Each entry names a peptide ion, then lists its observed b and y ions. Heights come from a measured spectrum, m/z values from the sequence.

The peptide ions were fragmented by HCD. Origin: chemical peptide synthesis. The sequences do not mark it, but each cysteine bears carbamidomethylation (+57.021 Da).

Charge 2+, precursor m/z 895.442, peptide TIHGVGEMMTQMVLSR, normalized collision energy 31
175.119 8 y1
215.139 1 b2
262.151 6 y2
352.198 43 b3
375.235 8 y3
409.219 26 b4
474.303 5 y4
508.288 13 b5
565.309 4 b6
605.344 5 y5
694.352 7 b7
719.846 1 y13^2+
733.403 5 y6
788.376 100 y14^2+
825.392 3 b8
834.450 13 y7
844.918 2 y15^2+
956.433 1 b9
965.491 14 y8
1096.531 23 y9
1225.574 10 y10
1282.595 76 y11
1316.580 2 b12
1381.664 27 y12
1415.648 1 b13
1438.685 81 y13
1575.744 8 y14

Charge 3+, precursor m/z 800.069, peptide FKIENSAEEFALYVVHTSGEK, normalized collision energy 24
147.113 4 y1
276.171 35 b2
389.255 16 b3
420.209 5 y4
510.261 18 y9^2+
521.257 13 y5
566.803 7 y10^2+
598.285 6 b10^2+
602.322 4 y11^2+
633.804 11 b11^2+
658.315 26 y6
675.856 5 y12^2+
690.346 13 b12^2+
757.384 33 y7
771.877 20 b13^2+
821.412 5 b14^2+
856.452 33 y8
883.933 5 y16^2+
939.475 14 b16^2+
940.955 17 y17^2+
1005.476 43 y18^2+
1019.516 38 y9
1048.495 12 b9
1062.018 100 y19^2+
1062.026 100 b19^2+
1126.547 12 b20^2+
1132.600 14 y10
1266.600 16 b11
1379.684 14 b12

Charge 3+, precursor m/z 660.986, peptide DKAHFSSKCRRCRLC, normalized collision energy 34
179.048 100 y1
244.129 20 b2
315.166 33 b3
452.225 15 b4
599.294 16 b5
691.832 27 y10^2+
765.366 52 y11^2+
833.895 39 y12^2+
869.414 58 y13^2+

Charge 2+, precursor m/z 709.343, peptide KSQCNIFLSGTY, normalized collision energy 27
182.081 59 y1
216.134 2 b2
283.129 53 y2
340.150 15 y3
344.193 5 b3
366.179 8 b6^2+
427.182 19 y4
439.713 19 b7^2+
496.255 12 b8^2+
504.223 5 b4
539.771 13 b9^2+
540.266 19 y5
568.282 5 b10^2+
618.266 7 b5
618.806 21 b11^2+
687.335 14 y6
731.350 62 b6
800.419 1 y7
878.419 69 b7
991.503 100 b8
1078.535 46 b9
1135.556 32 b10
1236.604 13 b11

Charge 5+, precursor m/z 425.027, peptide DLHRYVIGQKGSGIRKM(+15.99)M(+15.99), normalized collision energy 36
166.053 40 y1
229.118 11 b2
229.119 11 b5^3+
261.643 9 b4^2+
262.142 3 b6^3+
285.479 1 y7^3+
313.089 2 y2
343.174 23 b5^2+
347.184 3 y9^3+
355.688 1 y5^2+
366.177 4 b3
384.199 9 y6^2+
392.709 29 b6^2+
404.228 100 b10^3+
408.878 3 y11^3+
423.235 2 b11^3+
427.715 8 y7^2+
446.572 2 y12^3+
456.225 30 y8^2+
477.761 7 b8^2+
479.595 1 y13^3+
520.273 10 y9^2+
522.278 8 b4
541.791 2 b9^2+
612.813 6 y11^2+
685.342 5 b5
767.390 2 y6
784.410 8 b6
897.494 1 b7
911.444 2 y8
954.516 2 b8

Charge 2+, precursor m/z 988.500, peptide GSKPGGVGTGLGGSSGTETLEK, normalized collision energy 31
145.061 1 b2
147.113 24 y1
273.156 10 b3
276.155 34 y2
370.208 6 b4
389.239 22 y3
427.230 6 b5
484.251 4 b6
490.287 36 y4
583.320 22 b7
619.330 11 y5
640.341 6 b8
697.344 3 y15^2+
720.377 6 y6
741.389 9 b9
775.389 2 y17^2+
794.384 4 b19^2+
798.410 3 b10
852.426 100 y19^2+
864.431 14 y8
911.495 10 b11
915.447 2 b21^2+
916.473 20 y20^2+
951.463 9 y9
968.516 5 b12
1008.484 11 y10
1025.537 2 b13
1065.506 45 y11
1112.569 4 b14
1178.590 10 y12
1199.601 5 b15
1235.611 24 y13
1256.623 3 b16
1336.659 13 y14
1357.671 2 b17
1393.681 36 y15
1486.713 8 b18
1492.749 6 y16
1549.770 7 y17
1587.761 4 b19
1606.792 7 y18
1700.845 5 b20
1703.845 31 y19

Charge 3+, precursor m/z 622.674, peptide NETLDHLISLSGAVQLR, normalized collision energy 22
175.119 7 y1
244.093 24 b2
258.169 4 y4^2+
288.203 9 y2
293.687 3 y5^2+
322.198 5 y6^2+
345.140 3 b3
365.714 24 y7^2+
412.201 10 b7^2+
416.262 26 y3
422.256 8 y8^2+
465.772 8 y9^2+
468.743 15 b8^2+
512.259 17 b9^2+
515.330 35 y4
522.314 3 y10^2+
568.801 13 b10^2+
586.367 23 y5
612.317 29 b11^2+
640.828 7 b12^2+
643.389 100 y6
647.385 2 y12^2+
676.346 13 b13^2+
704.899 5 y13^2+
710.310 2 b6
725.880 5 b14^2+
730.421 91 y7
761.441 9 y14^2+
789.910 2 b15^2+
811.965 57 y15^2+
823.394 15 b7
843.505 9 y8
876.486 6 y16^2+
930.537 29 y9
936.479 21 b8
1023.511 24 b9
1043.621 4 y10
1136.595 8 b10
1223.627 3 b11
1280.648 1 b12
1351.685 3 b13

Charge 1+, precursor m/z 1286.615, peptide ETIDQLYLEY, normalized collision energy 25
231.098 1 b2
311.124 6 y2
344.182 5 b3
424.208 4 y3
459.209 8 b4
587.267 50 b5
587.271 50 y4
700.351 100 b6
700.355 100 y5
863.415 89 b7
943.441 2 y7
976.499 56 b8
1056.525 1 y8
1105.541 42 b9

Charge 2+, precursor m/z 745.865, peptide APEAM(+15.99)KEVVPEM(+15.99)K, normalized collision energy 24
147.113 2 y1
169.097 2 b2
294.148 14 y2
298.140 3 b3
369.177 2 b4
516.212 6 b5
520.244 100 y4
597.299 7 y10^2+
619.312 12 y5
644.307 5 b6
661.820 13 y11^2+
672.812 6 b12^2+
710.347 13 y12^2+
718.380 4 y6
773.350 6 b7
847.423 8 y7
872.418 11 b8
971.487 85 b9
975.518 5 y8
1122.553 2 y9
1193.590 2 y10
1197.582 8 b11
1322.633 2 y11

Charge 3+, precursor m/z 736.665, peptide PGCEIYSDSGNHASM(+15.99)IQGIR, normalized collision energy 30
155.081 57 b2
175.119 47 y1
315.112 69 b3
345.224 24 y3
444.155 100 b4
473.283 18 y4
514.769 21 y9^2+
557.239 56 b5
600.301 17 y11^2+
643.817 68 y12^2+
659.262 27 b12^2+
701.331 16 y13^2+
720.302 19 b6
738.296 15 b14^2+
744.847 34 y14^2+
820.435 61 y7
826.378 65 y15^2+
882.920 33 y16^2+
891.472 65 y8
922.361 22 b8
947.442 34 y17^2+
1055.968 18 y19^2+
1180.458 17 b11

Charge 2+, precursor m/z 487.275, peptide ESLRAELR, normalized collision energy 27
175.119 20 y1
217.082 2 b2
288.203 100 y2
322.696 1 y5^2+
330.166 1 b3
379.238 2 y6^2+
400.219 1 b7^2+
417.246 4 y3
422.754 36 y7^2+
486.267 3 b4
488.283 12 y4
557.304 3 b5
686.347 50 b6
799.431 9 b7

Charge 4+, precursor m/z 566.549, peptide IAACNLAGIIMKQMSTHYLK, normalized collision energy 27
147.113 7 y1
185.128 38 b2
256.166 6 b3
260.197 4 y2
280.663 4 y4^2+
416.196 3 b4
460.577 8 y11^3+
498.272 4 y12^3+
517.279 10 y13^3+
530.239 32 b5
540.958 13 y14^3+
560.319 7 y4
568.300 10 y9^2+
616.667 4 y16^3+
633.820 17 y10^2+
643.323 15 b6
670.011 35 y17^3+
690.362 42 y11^2+
693.690 43 y18^3+
717.369 30 y19^3+
746.904 9 y12^2+
748.399 15 y6
771.382 8 b8
775.415 100 y13^2+
810.934 81 y14^2+
867.476 19 y15^2+
879.439 6 y7
924.497 40 y16^2+
1004.512 8 y17^2+
1007.498 6 y8